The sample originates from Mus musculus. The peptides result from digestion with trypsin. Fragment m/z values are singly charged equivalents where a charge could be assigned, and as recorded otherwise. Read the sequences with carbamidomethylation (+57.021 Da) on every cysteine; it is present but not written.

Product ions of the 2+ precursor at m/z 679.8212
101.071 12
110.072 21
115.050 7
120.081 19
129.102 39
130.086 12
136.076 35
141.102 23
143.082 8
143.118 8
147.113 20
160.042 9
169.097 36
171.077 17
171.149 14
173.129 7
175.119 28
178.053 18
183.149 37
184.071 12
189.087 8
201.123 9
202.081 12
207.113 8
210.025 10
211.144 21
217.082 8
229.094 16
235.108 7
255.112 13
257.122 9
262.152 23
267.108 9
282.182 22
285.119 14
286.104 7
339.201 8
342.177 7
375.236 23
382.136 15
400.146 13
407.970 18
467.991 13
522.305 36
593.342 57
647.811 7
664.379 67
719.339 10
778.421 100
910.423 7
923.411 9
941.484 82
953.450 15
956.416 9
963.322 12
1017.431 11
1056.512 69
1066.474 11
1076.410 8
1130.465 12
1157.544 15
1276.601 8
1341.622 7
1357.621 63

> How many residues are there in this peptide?
The peptide has 13 residues.

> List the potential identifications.
GGSTDYNAAFISR
Conf.: 0.99

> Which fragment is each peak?
115.050 = b2, 120.081 = Imm-F, 136.076 = Imm-Y, 143.082 = internal AA, 171.077 = internal ST-H2O, 173.129 = internal IS-CO, 175.119 = y1, 184.071 = b3-H2O, 189.087 = internal ST, 201.123 = internal IS, 202.081 = b3, 217.082 = internal TD, 257.122 = internal NAA, 262.152 = y2, 285.119 = b4-H2O, 375.236 = y3, 400.146 = b5-H2O, 522.305 = y4, 593.342 = y5, 664.379 = y6, 778.421 = y7, 941.484 = y8, 1056.512 = y9